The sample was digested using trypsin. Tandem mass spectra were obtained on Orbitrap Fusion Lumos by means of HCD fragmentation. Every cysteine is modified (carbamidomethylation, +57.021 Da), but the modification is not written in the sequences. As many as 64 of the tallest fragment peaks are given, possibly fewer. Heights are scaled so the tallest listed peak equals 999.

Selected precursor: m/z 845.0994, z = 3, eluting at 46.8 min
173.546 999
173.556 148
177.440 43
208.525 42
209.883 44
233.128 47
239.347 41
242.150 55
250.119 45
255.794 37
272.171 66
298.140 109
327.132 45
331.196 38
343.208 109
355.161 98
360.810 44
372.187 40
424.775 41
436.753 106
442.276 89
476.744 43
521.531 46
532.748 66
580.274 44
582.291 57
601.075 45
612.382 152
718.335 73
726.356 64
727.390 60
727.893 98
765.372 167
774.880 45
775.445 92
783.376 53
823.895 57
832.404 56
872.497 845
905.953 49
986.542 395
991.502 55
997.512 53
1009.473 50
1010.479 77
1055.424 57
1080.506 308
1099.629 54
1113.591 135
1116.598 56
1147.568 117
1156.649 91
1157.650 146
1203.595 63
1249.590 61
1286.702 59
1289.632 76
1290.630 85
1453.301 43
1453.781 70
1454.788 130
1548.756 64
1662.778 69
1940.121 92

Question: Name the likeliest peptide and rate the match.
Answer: GGSGNKPQGPEAPAEGLNPYGLVAPR
Posterior probability: 99%
Other candidates: none

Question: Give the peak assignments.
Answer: y8 = 872.50, y9 = 986.54, b12 = 1080.51, b9-18 = 765.37, y6 = 612.38, int. PEA = 298.14, y3 = 343.21, y8^2 = 436.75, b8-17^2 = 355.16, y14^2 iso1 = 727.89, y7 = 775.45, y11 = 1156.65, y4 = 442.28, y14 = 1453.78, y2 = 272.17, b8 = 726.36, y14^2 = 727.39, int. PAEGLN = 582.29, y10 = 1099.63, b9 = 783.38, b11 = 1009.47, int. PQGPEA = 580.27

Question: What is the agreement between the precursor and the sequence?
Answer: Theoretical m/z = 845.0980, thus error = +1.7 ppm.

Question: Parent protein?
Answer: Fermitin family homolog 3 (Fermt3, Q8K1B8), residues 483 to 508.

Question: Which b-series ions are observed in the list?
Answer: b8, b9, b11 and b12.